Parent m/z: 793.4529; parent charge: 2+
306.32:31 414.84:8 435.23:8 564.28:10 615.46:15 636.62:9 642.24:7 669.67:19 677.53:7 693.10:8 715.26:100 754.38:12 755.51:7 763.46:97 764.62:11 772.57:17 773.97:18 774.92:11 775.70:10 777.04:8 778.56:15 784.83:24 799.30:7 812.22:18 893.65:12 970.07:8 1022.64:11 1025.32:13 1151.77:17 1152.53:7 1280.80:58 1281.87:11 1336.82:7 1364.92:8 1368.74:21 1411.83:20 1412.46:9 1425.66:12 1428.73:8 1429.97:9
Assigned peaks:
* 306.32 = y2
* 435.23 = y3
* 564.28 = y4
* 893.65 = b2
* 1022.64 = b3
* 1151.77 = b4
* 1280.80 = b5
* 1411.83 = b6
* 784.83 = p-H2O²⁺
* 1281.87 = b5 isotope
Best candidate: (tmtpro)-K(tmtpro)REEEMR
Posterior probability: 98%
Monoisotopic mass: 1584.8903 Da; Mass error: +0.6 ppm; Matched intensity: 29%; Bonds covered: 5 of 6; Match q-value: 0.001; From protein: Transmembrane emp24 domain-containing protein 10 (Tmed10, Q9D1D4); Location: 170-176

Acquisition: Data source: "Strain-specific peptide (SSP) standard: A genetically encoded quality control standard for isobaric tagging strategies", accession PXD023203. The sample analysed here came from Mus musculus. Sample details: material: liver; mixed channels: liver from 8 mouse strains (129S1/SvImJ, A/J, C57BL/6J, CAST/EiJ, NOD/ShiLtJ, NZO/HlLtJ, PWK/PhJ, WSB/EiJ). Protein digestion was performed with trypsin. Fragmentation: CID; instrument: Orbitrap Eclipse. Fragments were measured at unit resolution, so match them within 0.5 m/z.